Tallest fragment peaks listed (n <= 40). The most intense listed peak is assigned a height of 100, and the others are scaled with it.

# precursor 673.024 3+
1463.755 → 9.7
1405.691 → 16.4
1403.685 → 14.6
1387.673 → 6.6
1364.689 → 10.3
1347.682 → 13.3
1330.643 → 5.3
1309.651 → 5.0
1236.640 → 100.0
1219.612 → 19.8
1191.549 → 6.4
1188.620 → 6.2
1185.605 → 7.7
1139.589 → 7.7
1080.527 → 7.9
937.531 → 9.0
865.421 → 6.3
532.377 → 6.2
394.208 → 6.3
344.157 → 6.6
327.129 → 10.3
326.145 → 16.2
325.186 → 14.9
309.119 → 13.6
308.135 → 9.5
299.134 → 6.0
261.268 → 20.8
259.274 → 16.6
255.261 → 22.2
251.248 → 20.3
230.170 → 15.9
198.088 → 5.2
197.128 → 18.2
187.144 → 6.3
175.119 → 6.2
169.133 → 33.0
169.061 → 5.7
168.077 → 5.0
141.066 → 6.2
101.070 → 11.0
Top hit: QGGTIPVQPSDEFEK[TMT6plex]R, probability 99%
Calculated mass: 2016.0479 Da
Cleavages seen: 8 of 15
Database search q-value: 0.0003
Protein match: glutamate dehydrogenase [NAD(P)(+)] (MGAL_10B037537, A0A8B6DR79)
Residues: 465-480
Organism: Mytilus galloprovincialis
Precursor neutral mass: 2016.050 Da
Fragment matches: y1 at 175.119; y2 at 532.377; y5 at 937.531; y7 at 1139.589; y8 at 1236.640; y9 at 1364.689; y10 at 1463.755; b4 at 344.157; b11 at 1080.527; y8-NH3 at 1219.612; y9-NH3 at 1347.682; b2-H2O at 168.077; b2-NH3 at 169.061; b4-H2O at 326.145; b4-NH3 at 327.129; a1 at 101.070; internal PV-CO at 169.133; internal PV at 197.128; internal PVQ at 325.186; tag ion at 230.170

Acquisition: The specimen is from Mytilus galloprovincialis. Recorded for this sample: run type: fraction series; material: gills; mixed conditions: control, solvent control (acetone) and TDCPP 10 µg/L at 7 and 28 days; extract: high pH reversed-phase peptide fraction; fraction: fraction 2. The protein sample was treated with trypsin for digestion. Tandem mass spectra were obtained on LTQ Orbitrap Elite.